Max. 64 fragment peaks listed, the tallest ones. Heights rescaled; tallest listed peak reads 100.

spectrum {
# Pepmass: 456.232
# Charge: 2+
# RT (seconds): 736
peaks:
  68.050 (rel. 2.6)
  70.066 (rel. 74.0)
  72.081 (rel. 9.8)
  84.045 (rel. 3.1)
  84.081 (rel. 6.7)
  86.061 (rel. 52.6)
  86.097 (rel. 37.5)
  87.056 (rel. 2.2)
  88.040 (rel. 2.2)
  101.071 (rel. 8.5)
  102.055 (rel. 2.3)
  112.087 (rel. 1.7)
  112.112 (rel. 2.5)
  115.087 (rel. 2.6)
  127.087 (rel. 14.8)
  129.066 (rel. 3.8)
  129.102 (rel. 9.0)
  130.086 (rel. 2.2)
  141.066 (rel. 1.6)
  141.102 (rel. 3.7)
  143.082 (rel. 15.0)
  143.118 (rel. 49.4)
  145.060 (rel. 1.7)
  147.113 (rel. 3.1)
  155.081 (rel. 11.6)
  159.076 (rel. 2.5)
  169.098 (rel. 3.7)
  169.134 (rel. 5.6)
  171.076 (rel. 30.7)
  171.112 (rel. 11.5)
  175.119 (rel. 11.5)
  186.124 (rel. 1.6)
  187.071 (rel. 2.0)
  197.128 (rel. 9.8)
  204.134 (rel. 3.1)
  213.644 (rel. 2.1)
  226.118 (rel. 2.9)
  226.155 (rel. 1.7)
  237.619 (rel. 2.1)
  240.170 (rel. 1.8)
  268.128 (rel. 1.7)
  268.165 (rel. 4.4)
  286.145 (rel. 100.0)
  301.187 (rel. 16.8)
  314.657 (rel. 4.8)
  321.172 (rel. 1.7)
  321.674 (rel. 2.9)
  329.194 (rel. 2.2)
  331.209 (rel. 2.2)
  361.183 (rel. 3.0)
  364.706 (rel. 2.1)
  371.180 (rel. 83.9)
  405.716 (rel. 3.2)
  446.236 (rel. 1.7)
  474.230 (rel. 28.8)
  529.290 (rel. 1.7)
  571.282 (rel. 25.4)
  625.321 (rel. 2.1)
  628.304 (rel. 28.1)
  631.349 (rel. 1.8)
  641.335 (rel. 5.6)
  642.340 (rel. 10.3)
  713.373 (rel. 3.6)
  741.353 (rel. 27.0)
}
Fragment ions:
175.119 → y1 +R
329.194 → y3 +GP
571.282 → y5 +EP[+15.9949]
286.145 → y5(2+)
628.304 → y6 +G
314.657 → y6(2+)
741.353 → y7 +P[+15.9949]
371.180 → y7(2+)
171.112 → b2 +GL
143.118 → a2
127.087 → internal-GP-CO
143.082 → internal-P[+15.9949]G-CO
155.081 → internal-GP
159.076 → internal-GE-CO
171.076 → internal-P[+15.9949]G
187.071 → internal-GE
268.128 → internal-P[+15.9949]GP
70.066 → immonium P
84.045 → immonium E-H2O
86.097 → immonium L/I
102.055 → immonium E
112.087 → immonium R-NH3
Leading candidate: GLP[+15.9949]GEP[+15.9949]GPR (less likely)
Precursor neutral mass: 910.449 Da

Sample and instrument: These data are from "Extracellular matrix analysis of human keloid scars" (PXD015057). Biological source: Homo sapiens. Sample details: material: dermis (de-epithelialized skin); extract: 4 M guanidine hydrochloride (integral ECM fraction). Protein digestion was performed with trypsin. The instrument used was Q Exactive.